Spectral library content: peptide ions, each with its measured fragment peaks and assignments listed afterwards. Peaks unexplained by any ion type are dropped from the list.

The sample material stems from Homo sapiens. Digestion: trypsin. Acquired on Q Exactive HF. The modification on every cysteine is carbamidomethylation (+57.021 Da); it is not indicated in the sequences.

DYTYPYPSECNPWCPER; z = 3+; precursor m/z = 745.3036
    157.097[9%] internal PS-CO
    175.118[47%] y1
    185.091[9%] internal PS
    233.129[50%] internal YP-CO
    237.121[16%] internal YT-CO
    247.107[8%] internal YT-H2O
    251.103[100%] a2
    261.124[27%] internal YP
    265.116[13%] internal YT
    279.097[53%] b2
    284.139[9%] internal PW
    296.123[15%] internal PSE-H2O
    314.134[10%] internal PSE
    362.134[85%] b3-H2O
    380.147[30%] b3
    384.188[10%] y3-NH3
    401.215[59%] y3
    422.690[15%] y6++
    474.167[10%] internal PSEC
    525.192[12%] b4-H2O
    544.219[10%] y4-NH3
    561.248[60%] y4
    716.289[17%] y11++
    747.336[24%] y5
    844.367[93%] y6
    958.409[16%] y7
    1118.469[12%] y8
Posterior probability: 0.99

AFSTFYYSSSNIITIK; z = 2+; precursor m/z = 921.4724
    147.113[89%] y1
    191.119[99%] a2
    219.113[100%] b2
    260.197[25%] y2
    288.134[28%] b3-H2O
    318.147[47%] internal FST-H2O
    336.157[20%] internal FST
    361.239[52%] y3
    389.184[47%] b4-H2O
    402.201[19%] internal SSNI
    474.321[49%] y4
    788.472[18%] y7
    875.514[33%] y8
    1125.621[80%] y10
    1288.695[39%] y11
Posterior probability: 0.99

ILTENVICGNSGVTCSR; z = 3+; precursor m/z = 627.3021
    175.118[32%] y1
    199.181[100%] a2
    227.174[38%] b2
    422.179[20%] y3
    523.235[98%] y4
    622.305[31%] y5
    670.377[22%] b6
    679.312[70%] y6
    880.400[30%] y8
    937.424[29%] y9
    1097.455[34%] y10
Posterior probability: 0.99